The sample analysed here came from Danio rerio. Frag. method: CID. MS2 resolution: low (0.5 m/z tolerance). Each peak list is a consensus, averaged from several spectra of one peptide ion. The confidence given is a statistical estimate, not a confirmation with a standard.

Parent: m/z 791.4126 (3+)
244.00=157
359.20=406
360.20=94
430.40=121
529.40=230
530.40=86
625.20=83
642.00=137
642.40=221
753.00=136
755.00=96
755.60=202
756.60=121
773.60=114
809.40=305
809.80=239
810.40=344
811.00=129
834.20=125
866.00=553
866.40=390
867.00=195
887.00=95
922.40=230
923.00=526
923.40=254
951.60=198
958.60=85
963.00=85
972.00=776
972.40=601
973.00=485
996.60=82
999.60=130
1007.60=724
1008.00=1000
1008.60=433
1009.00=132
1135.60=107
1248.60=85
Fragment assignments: 244.00: y2, 359.20: y3, 430.40: y4, 529.40: y5, 642.40: y6, 755.60: y7, 996.60: y9, 887.00: y16 2+, 951.60: y17 2+, 834.20: b7, 1135.60: b10, 1248.60: b11, 753.00: b13 2+, 809.40: b14 2+, 866.00: b15 2+, 922.40: b16 2+, 972.00: b17 2+, 1008.00: b18 2+, 963.00: b17-H2O 2+, 625.20: b11 2+ or y6-NH3, 360.20: y3 M+1, 530.40: y5 M+1, 756.60: y7 M+1
Match: ILDEESFEGDIQQLLIVADPK
Chance of being right: 99%
Other candidates: none close
Molecular formula: C106H170N24O37; Calculated monoisotopic mass: 2371.2159 Da; Backbone bonds with an ion: 13 of 20; Residues whose order the peaks leave open: I1-E4, S6-F7, E8-D10, P20-K21